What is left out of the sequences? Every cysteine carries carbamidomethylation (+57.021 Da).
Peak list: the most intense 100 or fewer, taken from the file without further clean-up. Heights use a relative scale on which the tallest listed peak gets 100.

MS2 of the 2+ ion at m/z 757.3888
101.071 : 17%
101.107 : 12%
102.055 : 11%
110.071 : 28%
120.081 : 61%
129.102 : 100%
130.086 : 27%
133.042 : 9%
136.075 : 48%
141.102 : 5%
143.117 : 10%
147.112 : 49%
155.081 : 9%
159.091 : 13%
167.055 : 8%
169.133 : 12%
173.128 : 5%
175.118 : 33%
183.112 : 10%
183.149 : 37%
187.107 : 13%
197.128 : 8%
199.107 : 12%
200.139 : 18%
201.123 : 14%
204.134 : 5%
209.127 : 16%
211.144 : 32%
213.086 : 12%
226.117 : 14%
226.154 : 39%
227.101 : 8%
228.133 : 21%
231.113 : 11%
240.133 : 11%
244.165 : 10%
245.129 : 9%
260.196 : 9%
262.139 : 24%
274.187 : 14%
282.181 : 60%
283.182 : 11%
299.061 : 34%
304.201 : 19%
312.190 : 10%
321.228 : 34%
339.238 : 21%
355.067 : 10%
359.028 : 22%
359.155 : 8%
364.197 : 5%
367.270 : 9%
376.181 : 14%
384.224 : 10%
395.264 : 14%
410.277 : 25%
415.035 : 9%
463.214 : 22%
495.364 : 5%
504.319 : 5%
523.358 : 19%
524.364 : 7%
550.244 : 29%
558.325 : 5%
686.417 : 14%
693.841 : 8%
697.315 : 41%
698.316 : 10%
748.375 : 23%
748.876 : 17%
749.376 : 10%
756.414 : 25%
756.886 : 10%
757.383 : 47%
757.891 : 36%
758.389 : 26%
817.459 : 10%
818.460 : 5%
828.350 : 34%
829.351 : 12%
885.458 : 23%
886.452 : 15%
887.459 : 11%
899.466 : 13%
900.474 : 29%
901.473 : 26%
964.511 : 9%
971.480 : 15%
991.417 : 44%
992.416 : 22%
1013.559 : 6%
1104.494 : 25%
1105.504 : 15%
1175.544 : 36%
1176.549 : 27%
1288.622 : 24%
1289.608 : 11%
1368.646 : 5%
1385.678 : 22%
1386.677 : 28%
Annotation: 147.112 is y1 | 262.139 is y2 | 376.181 is y3 | 463.214 is y4 | 550.244 is y5 | 697.315 is y6 | 828.350 is y7 | 991.417 is y8 | 1104.494 is y9 | 1175.544 is y10 | 1288.622 is y11 | 1385.678 is y12 | 226.154 is b2 | 339.238 is b3 | 410.277 is b4 | 523.358 is b5 | 686.417 is b6 | 817.459 is b7 | 129.102 is y1-H2O | 130.086 is y1-NH3 | 359.155 is y3-NH3 | 1368.646 is y12-NH3 | 209.127 is b2-NH3 | 321.228 is b3-H2O | 101.107 is a1 | 495.364 is a5 | 748.375 is prec-H2O++ | 757.383 is prec++ | 183.149 is internal PL-CO | 211.144 is internal PL | 282.181 is internal PLA | 395.264 is internal PLAL | 558.325 is internal PLALY | 120.081 is imm. F | 136.075 is imm. Y | 283.182 is internal PLA M+1 | 524.364 is b5 M+1 | 698.316 is y6 M+1 | 748.876 is prec-H2O++ M+1 | 749.376 is prec-H2O++ M+2 | 757.891 is prec++ M+1 | 758.389 is prec++ M+2 | 818.460 is b7 M+1 | 829.351 is y7 M+1 | 992.416 is y8 M+1 | 1105.504 is y9 M+1 | 1176.549 is y10 M+1 | 1386.677 is y12 M+1
Best match: KPLALYMFSSNDK, confident
Calculated monoisotopic mass: 1512.7647 Da
Error: -1.1 ppm
Cleavages seen: 12 of 12
Protein: Aldehyde dehydrogenase, dimeric NADP-preferring (ALDH3A1, P30838)
Precursor neutral mass: 1512.763 Da
Residues the ladder does not order: none

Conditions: In terms of species, the sample is from Homo sapiens. Sample details: run type: fraction series; strain: HCCLM3; material: cells; health: hepatocellular carcinoma; method: Q Exactive, data-dependent LC-MS/MS. Fragmentation: HCD.